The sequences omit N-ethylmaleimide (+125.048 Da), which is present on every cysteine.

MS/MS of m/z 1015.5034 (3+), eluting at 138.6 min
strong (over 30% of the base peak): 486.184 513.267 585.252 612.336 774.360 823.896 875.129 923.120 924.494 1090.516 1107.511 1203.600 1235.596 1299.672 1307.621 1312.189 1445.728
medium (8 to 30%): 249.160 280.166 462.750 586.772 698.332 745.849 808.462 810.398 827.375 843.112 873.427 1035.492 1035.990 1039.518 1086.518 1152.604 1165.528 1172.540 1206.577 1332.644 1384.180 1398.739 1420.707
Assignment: DFVDHVTHVDPIDGVVFIDPEYVK(+8)DR(+10)
How sure: 90%
Molecular formula: C126[13C]12H204N28[15N]6O43; Mass error: -5.3 ppm; Explained intensity: 24%; Cleavages seen: 8 of 25; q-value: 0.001; Source protein: Kurtz arrestin (krz, Q9V393); Position in protein: 67-92; Protein's organism: Drosophila melanogaster; Observed mass: 3043.488 Da
Peak labels:
- y7^2, 462.750
- b13^2, 745.849
- b14^2, 774.360
- b15^2, 823.896
- b16^2, 873.427
- y7, 924.494
- y8, 1039.518
- y9, 1152.604
- b10, 1165.528
- y10, 1299.672
- y11, 1398.739

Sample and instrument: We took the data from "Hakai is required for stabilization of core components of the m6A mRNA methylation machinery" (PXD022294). Sample species: Drosophila melanogaster. Experimental condition: strain: S2R+; material: cells; silac mix: Hakai knockdown (heavy) vs lacZ control knockdown (light), forward. The sample was digested using trypsin. Data were collected with HCD fragmentation on Q Exactive Plus.